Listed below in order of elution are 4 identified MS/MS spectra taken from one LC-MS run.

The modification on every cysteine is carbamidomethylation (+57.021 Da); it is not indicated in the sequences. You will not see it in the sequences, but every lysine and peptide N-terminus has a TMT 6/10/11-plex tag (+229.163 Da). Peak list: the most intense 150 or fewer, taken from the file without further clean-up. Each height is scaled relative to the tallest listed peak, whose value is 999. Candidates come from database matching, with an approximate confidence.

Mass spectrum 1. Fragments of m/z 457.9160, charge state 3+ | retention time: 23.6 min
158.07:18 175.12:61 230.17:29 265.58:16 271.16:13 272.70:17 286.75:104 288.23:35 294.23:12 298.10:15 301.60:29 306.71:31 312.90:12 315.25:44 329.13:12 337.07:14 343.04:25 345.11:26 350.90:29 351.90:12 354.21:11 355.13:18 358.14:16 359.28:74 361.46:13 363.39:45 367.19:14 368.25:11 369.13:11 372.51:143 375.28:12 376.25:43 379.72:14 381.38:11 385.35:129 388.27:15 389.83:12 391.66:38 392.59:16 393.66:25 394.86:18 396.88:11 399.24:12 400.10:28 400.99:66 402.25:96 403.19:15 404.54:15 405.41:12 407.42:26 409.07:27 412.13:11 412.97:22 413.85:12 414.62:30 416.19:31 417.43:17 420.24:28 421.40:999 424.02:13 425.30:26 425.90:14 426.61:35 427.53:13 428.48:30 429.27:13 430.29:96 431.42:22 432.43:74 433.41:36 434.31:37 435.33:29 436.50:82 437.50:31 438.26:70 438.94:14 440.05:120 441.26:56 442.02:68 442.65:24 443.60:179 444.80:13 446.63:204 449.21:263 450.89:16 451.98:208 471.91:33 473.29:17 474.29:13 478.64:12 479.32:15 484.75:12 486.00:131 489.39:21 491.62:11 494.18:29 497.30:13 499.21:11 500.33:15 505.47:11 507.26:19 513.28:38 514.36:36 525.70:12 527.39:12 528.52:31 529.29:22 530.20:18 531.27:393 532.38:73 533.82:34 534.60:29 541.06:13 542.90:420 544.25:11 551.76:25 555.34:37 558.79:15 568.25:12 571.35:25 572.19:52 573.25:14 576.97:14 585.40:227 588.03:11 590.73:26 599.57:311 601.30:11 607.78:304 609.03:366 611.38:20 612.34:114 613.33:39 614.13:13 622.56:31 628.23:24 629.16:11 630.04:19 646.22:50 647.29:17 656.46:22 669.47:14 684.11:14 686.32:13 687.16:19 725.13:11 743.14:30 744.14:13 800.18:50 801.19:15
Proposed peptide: WRGPDENIR
Match confidence: 99%
Next best: none
Intensity explained: 42%
Bond coverage: 8 of 8
Organism: Homo sapiens
Neutral mass: 1370.726 Da
Assigned peaks:
- 421.40: b5++
- 542.90: b7++
- 531.27: y4
- 599.57: b8++
- 451.98: precursor-H2O+++
- 372.51: y6++
- 486.00: b6++
- 385.35: y3-NH3
- 612.34: b3-NH3
- 286.75: b2++
- 402.25: y3
- 532.38: y4 isotope
- 175.12: y1
- 646.22: y5
- 613.33: b3-NH3 isotope
- 288.23: y2
- 416.19: b1
- 647.29: y5 isotope
- 403.19: y3 isotope

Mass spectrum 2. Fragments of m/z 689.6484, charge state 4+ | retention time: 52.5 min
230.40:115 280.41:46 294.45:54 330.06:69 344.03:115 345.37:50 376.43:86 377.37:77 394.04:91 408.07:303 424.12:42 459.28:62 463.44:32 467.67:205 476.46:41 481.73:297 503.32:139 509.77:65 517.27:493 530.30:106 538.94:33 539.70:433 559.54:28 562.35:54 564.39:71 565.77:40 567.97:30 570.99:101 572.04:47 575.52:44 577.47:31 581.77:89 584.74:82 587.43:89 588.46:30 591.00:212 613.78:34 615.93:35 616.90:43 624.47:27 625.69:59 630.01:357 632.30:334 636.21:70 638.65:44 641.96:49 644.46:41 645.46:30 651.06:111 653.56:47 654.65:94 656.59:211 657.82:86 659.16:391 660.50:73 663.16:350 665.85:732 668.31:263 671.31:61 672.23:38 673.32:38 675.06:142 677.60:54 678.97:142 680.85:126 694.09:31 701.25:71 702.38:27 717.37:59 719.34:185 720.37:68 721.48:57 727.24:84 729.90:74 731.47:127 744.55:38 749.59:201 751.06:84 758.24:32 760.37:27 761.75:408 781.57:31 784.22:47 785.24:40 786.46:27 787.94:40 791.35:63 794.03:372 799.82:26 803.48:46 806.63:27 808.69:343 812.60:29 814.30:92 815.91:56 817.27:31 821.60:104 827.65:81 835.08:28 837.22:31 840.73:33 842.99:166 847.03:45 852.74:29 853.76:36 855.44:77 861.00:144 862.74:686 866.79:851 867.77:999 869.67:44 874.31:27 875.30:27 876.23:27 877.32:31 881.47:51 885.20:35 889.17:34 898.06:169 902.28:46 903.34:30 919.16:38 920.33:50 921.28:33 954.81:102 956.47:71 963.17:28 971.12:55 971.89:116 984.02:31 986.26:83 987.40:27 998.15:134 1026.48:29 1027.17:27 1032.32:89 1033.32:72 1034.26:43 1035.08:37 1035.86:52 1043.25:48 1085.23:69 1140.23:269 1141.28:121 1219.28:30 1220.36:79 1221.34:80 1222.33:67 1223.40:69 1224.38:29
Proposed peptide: KVQFAPEKPGPQPSAETTR
Match confidence: 99%
Next best: none
Intensity explained: 28%
Bond coverage: 13 of 18
Organism: Homo sapiens
Neutral mass: 2754.564 Da
Assigned peaks:
- 665.85: b12+++
- 862.74: y14++
- 517.27: b5++
- 794.03: b16+++
- 630.01: b7++
- 808.69: b8++
- 408.07: b3++
- 591.00: b10+++
- 749.59: y12++
- 898.06: y15++
- 998.15: b12++
- 971.89: y16++
- 344.03: b2++
- 570.99: y11++
- 587.43: b1
- 727.24: b14+++
- 751.06: b15+++
- 827.65: b17+++
- 588.46: b1 isotope

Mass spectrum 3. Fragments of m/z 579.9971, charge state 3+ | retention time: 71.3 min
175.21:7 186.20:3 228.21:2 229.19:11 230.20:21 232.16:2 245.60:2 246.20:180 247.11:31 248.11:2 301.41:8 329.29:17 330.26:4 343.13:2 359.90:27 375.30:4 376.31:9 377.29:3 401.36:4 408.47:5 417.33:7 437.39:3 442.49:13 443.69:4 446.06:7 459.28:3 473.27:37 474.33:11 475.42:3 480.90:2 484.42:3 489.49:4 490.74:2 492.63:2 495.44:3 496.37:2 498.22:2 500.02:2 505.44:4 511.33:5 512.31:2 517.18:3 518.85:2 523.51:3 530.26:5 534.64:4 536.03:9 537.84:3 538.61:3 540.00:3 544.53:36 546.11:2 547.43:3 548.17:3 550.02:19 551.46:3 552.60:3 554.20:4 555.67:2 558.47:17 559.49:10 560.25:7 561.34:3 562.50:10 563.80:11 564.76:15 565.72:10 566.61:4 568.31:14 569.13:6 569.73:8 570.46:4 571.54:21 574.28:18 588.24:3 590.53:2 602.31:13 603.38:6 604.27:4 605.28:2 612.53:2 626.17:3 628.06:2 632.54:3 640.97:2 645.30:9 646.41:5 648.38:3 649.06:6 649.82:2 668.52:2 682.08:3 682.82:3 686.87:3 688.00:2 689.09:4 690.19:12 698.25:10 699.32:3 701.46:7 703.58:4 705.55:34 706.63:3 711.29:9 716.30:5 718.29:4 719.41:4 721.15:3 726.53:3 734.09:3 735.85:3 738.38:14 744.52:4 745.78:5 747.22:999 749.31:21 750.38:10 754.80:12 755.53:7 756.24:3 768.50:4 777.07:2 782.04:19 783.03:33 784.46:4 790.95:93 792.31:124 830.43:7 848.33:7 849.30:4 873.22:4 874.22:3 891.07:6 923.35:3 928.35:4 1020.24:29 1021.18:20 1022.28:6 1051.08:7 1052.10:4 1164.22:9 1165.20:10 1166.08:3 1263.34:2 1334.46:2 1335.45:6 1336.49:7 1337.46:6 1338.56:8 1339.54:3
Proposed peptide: VICFVGDKDAR
Match confidence: 99%
Next best: none
Intensity explained: 52%
Bond coverage: 4 of 10
Organism: Homo sapiens
Neutral mass: 1736.969 Da
Assigned peaks:
- 747.22: b9++
- 246.20: y2
- 705.55: y10++
- 359.90: y4++
- 749.31: b4
- 750.38: b4 isotope

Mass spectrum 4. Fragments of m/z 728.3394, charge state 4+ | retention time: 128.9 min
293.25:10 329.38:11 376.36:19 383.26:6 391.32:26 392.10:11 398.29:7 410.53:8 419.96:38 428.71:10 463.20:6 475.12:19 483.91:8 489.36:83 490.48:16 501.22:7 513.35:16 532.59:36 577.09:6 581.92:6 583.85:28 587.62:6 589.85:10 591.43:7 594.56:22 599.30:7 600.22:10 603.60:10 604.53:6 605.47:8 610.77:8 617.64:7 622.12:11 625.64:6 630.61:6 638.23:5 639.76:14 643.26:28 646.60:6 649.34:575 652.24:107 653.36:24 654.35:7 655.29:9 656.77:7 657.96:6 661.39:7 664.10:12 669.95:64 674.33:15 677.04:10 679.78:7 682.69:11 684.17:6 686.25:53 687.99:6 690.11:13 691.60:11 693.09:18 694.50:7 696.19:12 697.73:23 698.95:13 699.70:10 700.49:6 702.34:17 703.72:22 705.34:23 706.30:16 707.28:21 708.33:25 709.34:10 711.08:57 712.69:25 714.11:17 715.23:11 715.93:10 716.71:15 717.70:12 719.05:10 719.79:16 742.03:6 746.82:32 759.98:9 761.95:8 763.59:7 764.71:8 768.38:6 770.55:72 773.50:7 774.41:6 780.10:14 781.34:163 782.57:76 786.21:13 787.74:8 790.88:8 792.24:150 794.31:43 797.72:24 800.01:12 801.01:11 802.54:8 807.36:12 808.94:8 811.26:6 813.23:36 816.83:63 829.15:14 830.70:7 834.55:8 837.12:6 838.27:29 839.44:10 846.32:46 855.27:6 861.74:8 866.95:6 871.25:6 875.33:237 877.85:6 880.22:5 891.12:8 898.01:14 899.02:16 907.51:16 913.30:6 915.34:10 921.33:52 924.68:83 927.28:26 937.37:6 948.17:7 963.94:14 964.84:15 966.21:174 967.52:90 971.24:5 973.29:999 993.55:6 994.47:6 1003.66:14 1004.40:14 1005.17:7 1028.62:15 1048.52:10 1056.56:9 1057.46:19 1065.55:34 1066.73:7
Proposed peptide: VCYEGQPVGEFIHCLQNHPEHM
Match confidence: 98%
Next best: none
Intensity explained: 49%
Bond coverage: 8 of 21
Organism: Homo sapiens
Neutral mass: 2909.328 Da
Assigned peaks:
- 973.29: y16++
- 649.34: y16+++
- 966.21: b6
- 781.34: b4
- 652.24: b3
- 489.36: b2
- 924.68: y15++
- 846.32: y13++
- 838.27: b5
- 708.33: y11++
- 653.36: b3 isotope
- 490.48: b2 isotope
- 839.44: b5 isotope

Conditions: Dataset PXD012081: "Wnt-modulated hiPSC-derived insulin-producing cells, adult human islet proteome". Sample from Homo sapiens. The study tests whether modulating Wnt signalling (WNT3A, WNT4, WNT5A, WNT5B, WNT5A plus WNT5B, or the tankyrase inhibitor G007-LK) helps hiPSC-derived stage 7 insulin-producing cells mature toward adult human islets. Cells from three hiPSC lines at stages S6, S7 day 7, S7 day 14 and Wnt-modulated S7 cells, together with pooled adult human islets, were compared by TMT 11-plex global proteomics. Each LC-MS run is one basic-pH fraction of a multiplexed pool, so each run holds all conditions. Sample conditions: run type: fraction series; material: hiPSC-derived pancreatic endocrine cells and adult pancreatic islets (mixed in TMT pool); extract: basic pH reversed-phase peptide fraction. The peptides come from proteins digested with trypsin. Which instrument and fragmentation? Orbitrap Fusion and CID. Fragment tolerance: 0.5 m/z.